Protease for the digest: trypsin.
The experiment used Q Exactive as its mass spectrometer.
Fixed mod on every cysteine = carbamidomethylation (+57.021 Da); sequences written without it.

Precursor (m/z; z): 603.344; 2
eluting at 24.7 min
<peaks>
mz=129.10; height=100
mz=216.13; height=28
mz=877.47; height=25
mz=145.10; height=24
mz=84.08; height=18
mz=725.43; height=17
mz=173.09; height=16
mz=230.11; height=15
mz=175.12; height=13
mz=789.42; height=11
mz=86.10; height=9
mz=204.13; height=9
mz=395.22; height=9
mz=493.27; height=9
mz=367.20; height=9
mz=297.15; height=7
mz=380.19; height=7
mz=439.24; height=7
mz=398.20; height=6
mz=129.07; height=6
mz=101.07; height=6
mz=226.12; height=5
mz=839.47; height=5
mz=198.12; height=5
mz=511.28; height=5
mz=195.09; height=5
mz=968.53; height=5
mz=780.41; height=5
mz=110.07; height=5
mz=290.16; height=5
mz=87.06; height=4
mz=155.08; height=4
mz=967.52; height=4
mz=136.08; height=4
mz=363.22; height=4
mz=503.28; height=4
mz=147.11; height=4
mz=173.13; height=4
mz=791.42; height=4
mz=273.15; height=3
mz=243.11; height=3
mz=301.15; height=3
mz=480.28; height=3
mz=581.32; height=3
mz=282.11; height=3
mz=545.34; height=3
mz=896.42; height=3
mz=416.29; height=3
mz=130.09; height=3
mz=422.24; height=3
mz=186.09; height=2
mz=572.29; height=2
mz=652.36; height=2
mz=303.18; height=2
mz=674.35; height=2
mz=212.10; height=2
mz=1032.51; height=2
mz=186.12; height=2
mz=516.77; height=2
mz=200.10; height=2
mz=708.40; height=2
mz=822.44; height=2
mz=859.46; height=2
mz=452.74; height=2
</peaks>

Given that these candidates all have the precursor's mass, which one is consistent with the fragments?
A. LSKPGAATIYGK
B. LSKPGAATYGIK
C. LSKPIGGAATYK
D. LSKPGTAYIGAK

Candidate A, LSKPGAATIYGK.

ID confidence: very strong
Fragment assignments:
m/z 147.11: y1
m/z 204.13: y2
m/z 367.20: y3
m/z 480.28: y4
m/z 581.32: y5
m/z 652.36: y6
m/z 780.41: y8
m/z 877.47: y9
m/z 439.24: y9^2
m/z 503.28: y10^2
m/z 129.10: y1-18
m/z 130.09: y1-17
m/z 186.12: y2-18
m/z 859.46: y9-18
m/z 708.40: b8-18
m/z 493.27: b10-17^2
m/z 173.13: a2
m/z 200.10: internal GAA
m/z 226.12: internal PGA
m/z 297.15: internal PGAA
m/z 301.15: internal GAAT
m/z 398.20: internal PGAAT
m/z 511.28: internal PGAATI
m/z 84.08: imm. K-17
m/z 86.10: imm. L/I
m/z 136.08: imm. Y